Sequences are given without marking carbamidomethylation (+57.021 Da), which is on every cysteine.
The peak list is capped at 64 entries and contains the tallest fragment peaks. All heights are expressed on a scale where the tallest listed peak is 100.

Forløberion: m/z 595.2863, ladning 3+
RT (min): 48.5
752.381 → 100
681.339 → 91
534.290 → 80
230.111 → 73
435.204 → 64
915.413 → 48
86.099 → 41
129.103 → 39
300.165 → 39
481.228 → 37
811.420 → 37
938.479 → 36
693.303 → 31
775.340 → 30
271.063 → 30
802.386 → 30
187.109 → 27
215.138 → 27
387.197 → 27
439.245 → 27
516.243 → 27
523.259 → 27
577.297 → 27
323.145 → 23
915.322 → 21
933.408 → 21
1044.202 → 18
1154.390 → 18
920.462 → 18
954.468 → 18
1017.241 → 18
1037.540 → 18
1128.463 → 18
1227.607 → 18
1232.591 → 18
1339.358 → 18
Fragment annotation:
129.103 y1-H2O
230.111 b3
435.204 y3
681.339 y5
752.381 y6
775.340 b8
920.462 y8-H2O
933.408 b10
938.479 y8
Ranked matches:
- ASAVEMEGASVAFVCQK - 0.90
Calculated mass: 1782.8281 Da | Error: +5.0 ppm | Matched intensity: 38% | Cleavages seen: 7 of 16 | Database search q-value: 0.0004 | Protein: Aminodeoxyfutalosine nucleosidase (mtnN, O24915) | Location: 170-186 | Precursor neutral mass: 1782.837 Da | Residues the ladder does not order: A1-A3, V4-G8, F13-V14, C15-K17

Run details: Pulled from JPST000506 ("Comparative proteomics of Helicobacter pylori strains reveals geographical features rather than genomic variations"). For digestion, trypsin was used.